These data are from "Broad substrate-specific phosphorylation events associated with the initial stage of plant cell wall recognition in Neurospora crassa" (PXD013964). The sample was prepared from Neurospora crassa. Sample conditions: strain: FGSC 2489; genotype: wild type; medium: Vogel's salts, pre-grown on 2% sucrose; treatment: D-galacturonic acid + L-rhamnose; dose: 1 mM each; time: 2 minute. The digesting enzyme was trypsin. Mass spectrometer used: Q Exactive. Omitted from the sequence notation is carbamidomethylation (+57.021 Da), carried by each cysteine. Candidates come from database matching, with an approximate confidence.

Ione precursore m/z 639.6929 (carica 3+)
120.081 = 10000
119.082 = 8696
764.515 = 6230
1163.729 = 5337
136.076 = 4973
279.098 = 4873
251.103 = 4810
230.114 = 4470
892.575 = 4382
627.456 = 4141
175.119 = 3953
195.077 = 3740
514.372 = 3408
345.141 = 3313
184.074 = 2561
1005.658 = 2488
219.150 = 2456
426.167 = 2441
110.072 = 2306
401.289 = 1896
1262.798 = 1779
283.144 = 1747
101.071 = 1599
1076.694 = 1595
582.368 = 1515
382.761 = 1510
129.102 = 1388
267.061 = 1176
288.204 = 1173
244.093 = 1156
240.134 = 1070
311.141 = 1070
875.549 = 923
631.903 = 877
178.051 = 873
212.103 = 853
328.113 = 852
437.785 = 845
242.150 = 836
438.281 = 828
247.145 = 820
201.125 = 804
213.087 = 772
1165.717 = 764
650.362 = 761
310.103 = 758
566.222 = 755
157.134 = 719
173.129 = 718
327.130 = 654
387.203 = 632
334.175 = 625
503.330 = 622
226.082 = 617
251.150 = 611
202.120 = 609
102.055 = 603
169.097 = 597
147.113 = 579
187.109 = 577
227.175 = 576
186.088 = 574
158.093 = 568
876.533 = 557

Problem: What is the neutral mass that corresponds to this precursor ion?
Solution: The expression (m/z − 1.00728) × 3 evaluates to 1916.057 Da.

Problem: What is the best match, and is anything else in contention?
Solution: TQDYFVSALQHLLLIR
Confidence: secure

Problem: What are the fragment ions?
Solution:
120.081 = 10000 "immonium F"
119.082 = 8696 "?"
764.515 = 6230 "y6"
1163.729 = 5337 "y10"
136.076 = 4973 "immonium Y"
279.098 = 4873 "int. DY"
251.103 = 4810 "int. DY-CO"
230.114 = 4470 "b2"
892.575 = 4382 "y7"
627.456 = 4141 "y5"
175.119 = 3953 "y1"
195.077 = 3740 "?"
514.372 = 3408 "y4"
345.141 = 3313 "b3"
184.074 = 2561 "?"
1005.658 = 2488 "y8"
219.150 = 2456 "int. FV-CO"
426.167 = 2441 "int. DYF"
110.072 = 2306 "immonium H"
401.289 = 1896 "y3"
1262.798 = 1779 "y11"
283.144 = 1747 "int. YF-CO"
101.071 = 1599 "immonium Q"
1076.694 = 1595 "y9"
582.368 = 1515 "y10^2"
382.761 = 1510 "y6^2"
129.102 = 1388 "?"
267.061 = 1176 "?"
288.204 = 1173 "y2"
244.093 = 1156 "int. QD"
240.134 = 1070 "?"
311.141 = 1070 "int. YF"
875.549 = 923 "y7-NH3"
631.903 = 877 "y11^2"
178.051 = 873 "?"
212.103 = 853 "b2-H2O"
328.113 = 852 "b3-NH3"
437.785 = 845 "?"
242.150 = 836 "int. LQ"
438.281 = 828 "y7-NH3^2"
247.145 = 820 "int. FV"
201.125 = 804 "?"
213.087 = 772 "b2-NH3"
1165.717 = 764 "?"
650.362 = 761 "?"
310.103 = 758 "?"
566.222 = 755 "?"
157.134 = 719 "?"
173.129 = 718 "?"
327.130 = 654 "b3-H2O"
387.203 = 632 "?"
334.175 = 625 "int. FVS"
503.330 = 622 "y8^2"
226.082 = 617 "?"
251.150 = 611 "int. HL"
202.120 = 609 "a2"
102.055 = 603 "?"
169.097 = 597 "int. VS-H2O"
147.113 = 579 "?"
187.109 = 577 "int. VS"
227.175 = 576 "int. LL"
186.088 = 574 "?"
158.093 = 568 "y1-NH3"
876.533 = 557 "?"